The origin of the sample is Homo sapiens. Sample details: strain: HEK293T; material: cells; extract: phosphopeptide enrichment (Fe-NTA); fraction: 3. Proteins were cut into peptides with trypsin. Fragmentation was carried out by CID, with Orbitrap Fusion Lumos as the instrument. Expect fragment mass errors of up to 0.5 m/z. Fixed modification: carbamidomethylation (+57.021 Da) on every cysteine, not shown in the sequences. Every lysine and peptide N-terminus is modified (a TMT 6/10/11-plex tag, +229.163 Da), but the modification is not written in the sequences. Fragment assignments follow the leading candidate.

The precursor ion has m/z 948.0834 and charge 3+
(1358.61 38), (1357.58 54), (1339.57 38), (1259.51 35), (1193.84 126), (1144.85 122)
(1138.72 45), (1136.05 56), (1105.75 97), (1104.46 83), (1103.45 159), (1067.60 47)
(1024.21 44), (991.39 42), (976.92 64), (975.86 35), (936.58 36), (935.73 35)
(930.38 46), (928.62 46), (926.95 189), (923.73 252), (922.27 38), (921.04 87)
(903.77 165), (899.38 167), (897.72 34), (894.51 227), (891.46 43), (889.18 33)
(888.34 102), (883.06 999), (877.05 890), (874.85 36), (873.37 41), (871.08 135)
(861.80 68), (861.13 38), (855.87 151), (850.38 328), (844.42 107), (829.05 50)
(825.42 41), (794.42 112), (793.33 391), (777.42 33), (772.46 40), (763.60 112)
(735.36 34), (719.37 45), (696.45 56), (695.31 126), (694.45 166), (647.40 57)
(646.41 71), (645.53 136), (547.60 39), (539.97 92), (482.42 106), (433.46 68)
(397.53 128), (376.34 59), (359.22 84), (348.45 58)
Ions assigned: none made
Top hit: no peptide assigned
Precursor neutral mass: 2841.228 Da